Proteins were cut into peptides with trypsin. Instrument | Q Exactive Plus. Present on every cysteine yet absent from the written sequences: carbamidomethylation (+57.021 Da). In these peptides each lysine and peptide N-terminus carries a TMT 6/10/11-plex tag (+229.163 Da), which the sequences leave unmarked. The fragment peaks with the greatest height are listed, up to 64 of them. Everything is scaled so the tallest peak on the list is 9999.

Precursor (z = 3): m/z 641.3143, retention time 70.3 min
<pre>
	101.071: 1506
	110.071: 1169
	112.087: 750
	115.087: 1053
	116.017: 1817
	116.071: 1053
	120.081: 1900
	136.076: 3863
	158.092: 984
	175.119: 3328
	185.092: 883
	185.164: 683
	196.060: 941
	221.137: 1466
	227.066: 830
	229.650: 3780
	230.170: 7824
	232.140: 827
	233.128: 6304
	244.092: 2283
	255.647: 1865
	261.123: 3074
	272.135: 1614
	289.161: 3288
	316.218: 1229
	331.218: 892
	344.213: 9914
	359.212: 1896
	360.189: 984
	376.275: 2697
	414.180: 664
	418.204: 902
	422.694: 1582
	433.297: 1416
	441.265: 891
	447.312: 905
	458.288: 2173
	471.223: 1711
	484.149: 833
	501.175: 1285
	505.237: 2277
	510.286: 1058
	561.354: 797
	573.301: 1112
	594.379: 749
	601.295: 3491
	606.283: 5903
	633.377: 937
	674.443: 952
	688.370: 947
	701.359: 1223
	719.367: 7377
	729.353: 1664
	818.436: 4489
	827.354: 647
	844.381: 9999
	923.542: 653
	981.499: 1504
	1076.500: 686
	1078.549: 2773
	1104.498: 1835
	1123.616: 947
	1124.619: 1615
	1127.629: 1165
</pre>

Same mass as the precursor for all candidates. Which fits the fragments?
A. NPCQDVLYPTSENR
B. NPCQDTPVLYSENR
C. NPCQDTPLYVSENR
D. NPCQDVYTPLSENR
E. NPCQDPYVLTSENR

NPCQDPYVLTSENR (E). How many b and y ions does each candidate match? 11 for A, 10 for B, 10 for C, 10 for D and 16 for E.

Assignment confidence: high
Annotation: 101.07 [Imm-Q], 112.09 [Imm-R-NH3], 136.08 [Imm-Y], 158.09 [y1-NH3], 175.12 [y1], 230.17 [cleaved tag], 233.13 [int(PY-CO)], 244.09 [int(QD)], 261.12 [int(PY)], 272.14 [y2-NH3], 289.16 [y2], 316.22 [a1], 344.21 [b1], 360.19 [y6^2], 418.20 [y3], 441.27 [b2], 501.18 [int(PCQD)], 505.24 [y4], 573.30 [a3], 601.30 [b3], 606.28 [y5], 701.36 [y6-H2O], 719.37 [y6], 729.35 [b4], 818.44 [y7], 827.35 [b5-NH3], 844.38 [b5], 981.50 [y8], 1076.50 [a7], 1078.55 [y9], 1104.50 [b7]